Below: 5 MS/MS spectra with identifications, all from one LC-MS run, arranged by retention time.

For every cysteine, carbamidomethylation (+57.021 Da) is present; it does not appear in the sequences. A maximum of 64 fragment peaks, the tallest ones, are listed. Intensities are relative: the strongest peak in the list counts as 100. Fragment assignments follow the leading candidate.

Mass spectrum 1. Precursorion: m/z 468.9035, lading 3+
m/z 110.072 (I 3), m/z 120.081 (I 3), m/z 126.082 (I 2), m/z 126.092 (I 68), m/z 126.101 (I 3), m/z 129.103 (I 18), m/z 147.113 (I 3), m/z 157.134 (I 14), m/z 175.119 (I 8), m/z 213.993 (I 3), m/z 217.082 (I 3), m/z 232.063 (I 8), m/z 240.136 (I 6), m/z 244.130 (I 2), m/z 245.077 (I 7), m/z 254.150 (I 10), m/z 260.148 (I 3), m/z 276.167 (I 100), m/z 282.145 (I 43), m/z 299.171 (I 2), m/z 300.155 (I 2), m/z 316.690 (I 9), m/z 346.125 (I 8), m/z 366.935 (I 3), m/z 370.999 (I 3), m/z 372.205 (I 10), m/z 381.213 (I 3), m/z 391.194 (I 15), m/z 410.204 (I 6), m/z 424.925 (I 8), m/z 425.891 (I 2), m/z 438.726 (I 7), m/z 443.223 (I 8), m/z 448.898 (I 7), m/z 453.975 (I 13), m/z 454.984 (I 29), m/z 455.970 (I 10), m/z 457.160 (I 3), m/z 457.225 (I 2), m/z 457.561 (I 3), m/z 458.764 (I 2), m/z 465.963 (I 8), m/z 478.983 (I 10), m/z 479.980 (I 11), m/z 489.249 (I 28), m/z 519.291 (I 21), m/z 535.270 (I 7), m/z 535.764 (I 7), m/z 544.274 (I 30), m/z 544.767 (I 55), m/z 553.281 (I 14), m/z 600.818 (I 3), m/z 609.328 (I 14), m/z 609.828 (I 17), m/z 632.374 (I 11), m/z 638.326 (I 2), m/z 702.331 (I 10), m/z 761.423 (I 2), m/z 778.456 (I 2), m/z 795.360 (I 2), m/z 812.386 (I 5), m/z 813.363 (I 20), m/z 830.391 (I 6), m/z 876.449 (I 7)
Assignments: 175.119 [y(1) +R], 276.167 [y(2) +T], 391.194 [y(3) +D], 519.291 [y(4) +K], 260.148 [y(4)++], 632.374 [y(5) +I], 316.690 [y(5)++], 761.423 [y(6) +E], 381.213 [y(6)++], 876.449 [y(7) +D], 438.726 [y(7)++], 489.249 [y(8)++ +T], 553.281 [y(9)++ +Q], 300.155 [b(2) +[+42.0106]-EK], 372.205 [y(6)-H2O++], 544.274 [y(9)-H2O++], 544.767 [y(9)-NH3++], 282.145 [b(2)-H2O], 410.204 [b(3)-H2O], 217.082 [internal-TD], 244.130 [internal-KD], 245.077 [internal-DE], 346.125 [internal-TDE]
Sequences that fit:
1. [+42.0106]-EKQTDEIKDTR [0.95]
Calculated monoisotopic mass: 1403.6892 Da
Error: -0.4 ppm
Bonds covered: 9 of 10
Order not shown by the fragments: E1-K2

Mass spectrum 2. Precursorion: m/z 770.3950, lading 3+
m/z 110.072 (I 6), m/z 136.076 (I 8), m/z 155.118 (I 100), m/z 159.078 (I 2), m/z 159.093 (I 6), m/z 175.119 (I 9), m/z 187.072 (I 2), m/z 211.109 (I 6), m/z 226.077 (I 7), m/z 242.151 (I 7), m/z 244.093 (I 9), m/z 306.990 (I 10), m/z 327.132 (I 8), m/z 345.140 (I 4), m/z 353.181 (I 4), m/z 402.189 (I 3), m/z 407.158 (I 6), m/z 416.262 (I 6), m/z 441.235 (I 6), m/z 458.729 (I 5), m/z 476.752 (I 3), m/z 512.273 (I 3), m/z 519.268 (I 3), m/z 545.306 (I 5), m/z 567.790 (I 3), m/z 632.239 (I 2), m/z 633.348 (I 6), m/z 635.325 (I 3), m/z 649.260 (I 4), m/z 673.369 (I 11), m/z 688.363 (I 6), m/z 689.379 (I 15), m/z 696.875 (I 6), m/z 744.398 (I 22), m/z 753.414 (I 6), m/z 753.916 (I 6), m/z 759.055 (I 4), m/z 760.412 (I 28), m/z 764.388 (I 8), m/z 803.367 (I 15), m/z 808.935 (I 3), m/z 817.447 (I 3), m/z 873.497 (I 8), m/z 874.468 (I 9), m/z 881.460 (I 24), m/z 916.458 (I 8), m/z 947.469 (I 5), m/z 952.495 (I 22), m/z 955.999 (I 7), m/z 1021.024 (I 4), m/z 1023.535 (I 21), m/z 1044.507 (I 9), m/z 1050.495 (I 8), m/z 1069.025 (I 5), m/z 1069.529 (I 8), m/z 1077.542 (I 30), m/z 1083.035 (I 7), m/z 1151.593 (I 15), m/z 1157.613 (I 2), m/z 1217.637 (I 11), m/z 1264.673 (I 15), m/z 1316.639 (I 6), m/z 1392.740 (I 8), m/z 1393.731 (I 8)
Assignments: 175.119 [y(1) +R], 416.262 [y(3) +QI], 545.306 [y(4) +E], 673.369 [y(5) +Q], 744.398 [y(6) +A], 881.460 [y(7) +H], 441.235 [y(7)++], 952.495 [y(8) +A], 476.752 [y(8)++], 1023.535 [y(9) +A], 512.273 [y(9)++], 1151.593 [y(10) +Q], 1264.673 [y(11) +L], 1392.740 [y(12) +Q], 696.875 [y(12)++], 753.414 [y(13)++ +L], 817.447 [y(14)++ +Q], 874.468 [y(15)++ +N], 955.999 [y(16)++ +Y], 1077.542 [y(18)++ +NE], 947.469 [b(16)++], 567.790 [y(10)-NH3++], 688.363 [y(12)-NH3++], 808.935 [y(14)-NH3++], 1069.025 [y(18)-NH3++], 242.151 [a(2)], 764.388 [prec-H2O+++], 244.093 [internal-NE], 407.158 [internal-NEY], 110.072 [imm(H)], 136.076 [imm(Y)], 753.916 [y(13)++ isotope], 1069.529 [y(18)-NH3++ isotope], 1393.731 [y(12) isotope]
Sequences that fit:
1. [+42.0106]-LNEYNQLQLQAAHAQEQIR [0.99]
Calculated monoisotopic mass: 2308.1560 Da
Error: +3.1 ppm
Bonds covered: 16 of 18
Order not shown by the fragments: N2-E3, Q17-I18

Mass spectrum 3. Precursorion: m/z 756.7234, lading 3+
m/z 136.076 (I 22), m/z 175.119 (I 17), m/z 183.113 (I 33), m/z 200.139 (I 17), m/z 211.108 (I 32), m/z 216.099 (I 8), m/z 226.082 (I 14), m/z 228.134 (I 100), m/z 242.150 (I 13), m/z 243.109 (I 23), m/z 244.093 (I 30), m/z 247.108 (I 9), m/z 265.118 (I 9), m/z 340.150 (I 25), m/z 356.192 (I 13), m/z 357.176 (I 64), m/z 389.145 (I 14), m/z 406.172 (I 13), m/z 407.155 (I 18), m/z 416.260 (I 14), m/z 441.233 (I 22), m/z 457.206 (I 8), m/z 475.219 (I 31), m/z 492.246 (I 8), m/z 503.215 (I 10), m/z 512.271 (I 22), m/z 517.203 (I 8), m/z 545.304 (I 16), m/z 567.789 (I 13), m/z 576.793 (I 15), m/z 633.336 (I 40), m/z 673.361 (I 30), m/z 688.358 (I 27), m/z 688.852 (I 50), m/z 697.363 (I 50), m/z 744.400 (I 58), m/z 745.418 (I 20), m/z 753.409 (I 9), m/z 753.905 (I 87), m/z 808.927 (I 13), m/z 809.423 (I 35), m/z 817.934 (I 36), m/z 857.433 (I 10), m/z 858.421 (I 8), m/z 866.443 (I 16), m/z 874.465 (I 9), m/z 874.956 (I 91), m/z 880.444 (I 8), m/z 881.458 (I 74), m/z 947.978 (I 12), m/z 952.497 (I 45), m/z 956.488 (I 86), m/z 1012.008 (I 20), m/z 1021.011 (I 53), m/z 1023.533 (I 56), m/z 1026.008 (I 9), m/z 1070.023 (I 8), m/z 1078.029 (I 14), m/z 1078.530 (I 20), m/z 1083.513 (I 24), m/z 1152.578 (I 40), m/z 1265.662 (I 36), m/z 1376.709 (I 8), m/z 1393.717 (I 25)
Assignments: 175.119 [y(1) +R], 416.260 [y(3) +QI], 545.304 [y(4) +E], 673.361 [y(5) +Q], 744.400 [y(6) +A], 881.458 [y(7) +H], 441.233 [y(7)++], 952.497 [y(8) +A], 1023.533 [y(9) +A], 512.271 [y(9)++], 1152.578 [y(10) +Q[+0.9840]], 576.793 [y(10)++], 1265.662 [y(11) +L], 633.336 [y(11)++], 1393.717 [y(12) +Q], 697.363 [y(12)++], 753.905 [y(13)++ +L], 817.934 [y(14)++ +Q], 874.956 [y(15)++ +N], 956.488 [y(16)++ +Y], 1021.011 [y(17)++ +E], 1078.029 [y(18)++ +N], 228.134 [b(2) +LN], 357.176 [b(3) +E], 567.789 [y(10)-H2O++], 688.358 [y(12)-H2O++], 688.852 [y(12)-NH3++], 808.927 [y(14)-H2O++], 809.423 [y(14)-NH3++], 866.443 [y(15)-NH3++], 947.978 [y(16)-NH3++], 1012.008 [y(17)-H2O++], 211.108 [b(2)-NH3], 340.150 [b(3)-NH3], 503.215 [b(4)-NH3], 200.139 [a(2)], 216.099 [internal-NE-CO], 226.082 [internal-NE-H2O], 242.150 [internal-QL], 243.109 [internal-NQ], 244.093 [internal-NE], 356.192 [internal-NQL], 389.145 [internal-NEY-H2O], 406.172 [internal-YNQ], 407.155 [internal-NEY], 457.206 [internal-AQEQ], 136.076 [imm(Y)], 1078.530 [y(18)++ isotope]
Sequences that fit:
1. LNEYNQLQLQ[+0.9840]AAHAQEQIR [0.90]
Calculated monoisotopic mass: 2267.1295 Da
Error: +8.3 ppm
Bonds covered: 17 of 18
Order not shown by the fragments: Q17-I18

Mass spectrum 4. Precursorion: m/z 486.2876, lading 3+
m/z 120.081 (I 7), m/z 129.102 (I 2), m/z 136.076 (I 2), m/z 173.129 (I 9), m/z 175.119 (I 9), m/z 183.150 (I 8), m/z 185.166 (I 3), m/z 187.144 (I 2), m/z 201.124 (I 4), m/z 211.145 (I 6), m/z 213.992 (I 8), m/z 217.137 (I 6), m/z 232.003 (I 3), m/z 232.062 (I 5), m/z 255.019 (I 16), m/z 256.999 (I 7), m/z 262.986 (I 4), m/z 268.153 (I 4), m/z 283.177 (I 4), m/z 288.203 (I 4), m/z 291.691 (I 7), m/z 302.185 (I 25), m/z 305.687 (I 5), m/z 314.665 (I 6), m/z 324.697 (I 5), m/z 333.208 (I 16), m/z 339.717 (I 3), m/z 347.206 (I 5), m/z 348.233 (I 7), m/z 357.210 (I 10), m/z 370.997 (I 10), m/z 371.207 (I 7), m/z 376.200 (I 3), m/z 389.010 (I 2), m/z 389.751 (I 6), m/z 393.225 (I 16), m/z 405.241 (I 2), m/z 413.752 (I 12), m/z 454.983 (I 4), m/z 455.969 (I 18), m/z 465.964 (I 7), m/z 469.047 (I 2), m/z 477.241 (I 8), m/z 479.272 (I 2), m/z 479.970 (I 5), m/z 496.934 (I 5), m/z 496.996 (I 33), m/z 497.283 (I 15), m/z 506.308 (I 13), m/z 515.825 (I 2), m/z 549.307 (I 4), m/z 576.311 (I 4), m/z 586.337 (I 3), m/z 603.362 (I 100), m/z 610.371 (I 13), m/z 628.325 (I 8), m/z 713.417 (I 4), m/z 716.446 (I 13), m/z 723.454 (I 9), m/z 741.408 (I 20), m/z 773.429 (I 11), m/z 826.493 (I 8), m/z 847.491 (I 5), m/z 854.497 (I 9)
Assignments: 175.119 [y(1) +R], 393.225 [y(3) +FA], 506.308 [y(4) +L], 603.362 [y(5) +P], 302.185 [y(5)++], 716.446 [y(6) +L], 847.491 [y(7) +M], 497.283 [b(4)], 610.371 [b(5) +I], 305.687 [b(5)++], 741.408 [b(6) +M], 371.207 [b(6)++], 854.497 [b(7) +L], 376.200 [y(3)-NH3], 586.337 [y(5)-NH3], 479.272 [b(4)-H2O], 713.417 [a(6)], 826.493 [a(7)], 183.150 [internal-LP-CO], 211.145 [internal-LP], 120.081 [imm(F)]
Sequences that fit:
1. RKPDIMLPLFAR [0.99]
Calculated monoisotopic mass: 1455.8384 Da
Error: +1.7 ppm
Bonds covered: 7 of 11
Order not shown by the fragments: R1-D4, F10-A11

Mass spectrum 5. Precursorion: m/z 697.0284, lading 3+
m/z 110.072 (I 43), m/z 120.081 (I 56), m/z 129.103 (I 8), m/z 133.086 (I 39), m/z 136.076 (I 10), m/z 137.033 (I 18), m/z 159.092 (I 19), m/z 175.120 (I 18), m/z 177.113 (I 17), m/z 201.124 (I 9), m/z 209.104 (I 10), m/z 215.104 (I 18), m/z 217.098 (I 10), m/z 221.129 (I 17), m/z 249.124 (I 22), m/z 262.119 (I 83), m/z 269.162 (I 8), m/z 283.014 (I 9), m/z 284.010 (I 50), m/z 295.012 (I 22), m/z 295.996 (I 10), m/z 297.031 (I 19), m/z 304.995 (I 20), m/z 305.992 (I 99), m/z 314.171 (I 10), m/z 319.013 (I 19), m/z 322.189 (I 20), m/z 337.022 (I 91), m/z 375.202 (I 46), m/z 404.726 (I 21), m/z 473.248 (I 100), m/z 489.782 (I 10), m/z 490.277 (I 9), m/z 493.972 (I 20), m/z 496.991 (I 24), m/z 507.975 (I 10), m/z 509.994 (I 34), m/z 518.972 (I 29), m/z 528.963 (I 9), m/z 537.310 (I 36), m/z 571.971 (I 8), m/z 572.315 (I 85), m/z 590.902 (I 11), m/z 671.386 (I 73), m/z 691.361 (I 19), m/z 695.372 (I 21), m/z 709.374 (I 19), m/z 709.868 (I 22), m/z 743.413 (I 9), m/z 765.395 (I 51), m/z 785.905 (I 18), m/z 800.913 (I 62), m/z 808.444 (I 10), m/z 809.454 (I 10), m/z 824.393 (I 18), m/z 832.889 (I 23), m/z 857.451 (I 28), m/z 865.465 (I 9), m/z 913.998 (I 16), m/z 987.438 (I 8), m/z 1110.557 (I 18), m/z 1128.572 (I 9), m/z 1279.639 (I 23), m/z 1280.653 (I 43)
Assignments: 175.120 [y(1) +R], 473.248 [y(4) +PNS], 572.315 [y(5) +V], 671.386 [y(6) +V], 808.444 [y(7) +H], 404.726 [y(7)++], 865.465 [y(8) +G], 489.782 [y(9)++ +L], 1279.639 [y(12) +ADD], 765.395 [y(14)++ +HL], 800.913 [y(15)++ +A], 857.451 [y(16)++ +L], 571.971 [y(16)+++], 262.119 [b(2) +FN], 375.202 [b(3) +L], 1110.557 [b(10)], 1280.653 [b(12) +LG], 709.374 [b(13)++ +H], 209.104 [internal-AH], 322.189 [internal-LAH], 110.072 [imm(H)], 120.081 [imm(F)], 809.454 [y(7) isotope]
Sequences that fit:
1. FNLLAHLADDLGHVVPNSR picked at isotope +1 [0.90]
Calculated monoisotopic mass: 2087.0912 Da
Bonds covered: 12 of 18
Order not shown by the fragments: F1-N2, H6-L7, A8-D10, P16-S18

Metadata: The sample material stems from Homo sapiens. Protein digestion was performed with trypsin. Fragmentation type: HCD.